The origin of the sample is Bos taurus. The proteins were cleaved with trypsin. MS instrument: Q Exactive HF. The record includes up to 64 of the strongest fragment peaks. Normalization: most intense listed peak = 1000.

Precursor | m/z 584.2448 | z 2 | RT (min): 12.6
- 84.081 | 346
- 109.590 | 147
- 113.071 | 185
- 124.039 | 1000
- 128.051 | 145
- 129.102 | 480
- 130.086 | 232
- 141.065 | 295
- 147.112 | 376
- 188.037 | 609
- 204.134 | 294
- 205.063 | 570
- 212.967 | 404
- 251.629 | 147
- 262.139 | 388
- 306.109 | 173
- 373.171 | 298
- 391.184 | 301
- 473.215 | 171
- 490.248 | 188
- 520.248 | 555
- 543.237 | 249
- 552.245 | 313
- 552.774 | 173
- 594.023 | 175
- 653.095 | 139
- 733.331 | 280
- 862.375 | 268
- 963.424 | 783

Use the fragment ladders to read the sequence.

At charge 2+, a precursor m/z of 584.2448 gives a neutral mass of 1166.475 Da.

y ladder from the C-terminus, baseline water + proton = 19.018:
y1 147.112: +128.094 = K
y2 262.139: +115.027 = D
y3 391.184: +129.045 = E
y4 490.248: +99.064 = V
y6 733.331: +243.083 = a gap consistent with D + Q, or E + N, or G + W
y7 862.375: +129.044 = E
y8 963.424: +101.049 = T
The gap from the last y ion to the whole peptide (MH+) is 204.06, which corresponds to a gap consistent with G + M(+15.99)

In the b series, reading runs from the N-terminus and begins at a proton (1.007):
b2 205.063: +204.056 = a gap consistent with G + M(+15.99)
b3 306.109: +101.046 = T

These singly charged ions give only part of the sequence: <204.056>TE<243.083>VEDK.

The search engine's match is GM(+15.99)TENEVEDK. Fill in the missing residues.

GM(+15.99) accounts for the 204.056 gap (calc. 204.057).
NE accounts for the 243.083 gap (calc. 243.086).
Whole peptide: calculated 1166.476 Da, measured 1166.475.

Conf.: 99%
What each peak is:
* 147.112 = y1
* 262.139 = y2
* 391.184 = y3
* 490.248 = y4
* 733.331 = y6
* 862.375 = y7
* 963.424 = y8
* 205.063 = b2
* 306.109 = b3
* 129.102 = y1-H2O
* 130.086 = y1-NH3
* 373.171 = y3-H2O
* 473.215 = y8-H2O(2+)
* 141.065 = b2-CH4SO
* 552.245 = p-CH4SO(2+)
* 84.081 = imm(K-NH3)